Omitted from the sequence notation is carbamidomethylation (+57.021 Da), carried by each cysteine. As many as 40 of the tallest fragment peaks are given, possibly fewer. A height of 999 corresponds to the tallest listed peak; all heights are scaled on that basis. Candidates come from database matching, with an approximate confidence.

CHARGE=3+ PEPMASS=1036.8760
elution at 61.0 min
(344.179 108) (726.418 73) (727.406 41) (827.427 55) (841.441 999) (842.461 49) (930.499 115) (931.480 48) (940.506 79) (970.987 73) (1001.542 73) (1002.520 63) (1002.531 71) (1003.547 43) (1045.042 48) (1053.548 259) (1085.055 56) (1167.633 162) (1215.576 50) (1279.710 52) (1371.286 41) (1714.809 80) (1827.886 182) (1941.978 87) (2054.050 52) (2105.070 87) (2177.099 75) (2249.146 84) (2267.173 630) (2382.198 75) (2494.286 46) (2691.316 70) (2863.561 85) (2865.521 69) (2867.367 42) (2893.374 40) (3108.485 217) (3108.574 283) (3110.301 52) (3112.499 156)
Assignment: AIINSNLGFAPSN[Deamidated]NGENIILNVPPLTEER at M+1 [90%]
Elemental formula: C136H219N37O46
Backbone bonds with an ion: 9 of 28
Source protein: Ribosome-recycling factor (frr, A0A3M7TGY0)
Residues: 83-111
Stretches of unproven order: A1-L7, G8-F9, P11-N17, P23-R29
Interpreted peaks: 344.179 -> int LTE; 726.418 -> b7+; 841.441 -> y7+; 930.499 -> b9+; 940.506 -> y8+; 1001.542 -> b10+; 1045.042 -> y19-H2O++; 1167.633 -> y10+; 1714.809 -> b17+; 1827.886 -> b18+; 2054.050 -> b20+; 2249.146 -> b22-H2O+; 2267.173 -> b22+; 2382.198 -> y22+

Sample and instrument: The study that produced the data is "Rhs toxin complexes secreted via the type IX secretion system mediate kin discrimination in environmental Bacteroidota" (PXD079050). The sample analysed here came from Chryseobacterium nematophagum. The sample: material: culture supernatant (secreted proteins); time: overnight culture; extract: TCA precipitation. Digestion protease: trypsin. Data were collected on timsTOF HT.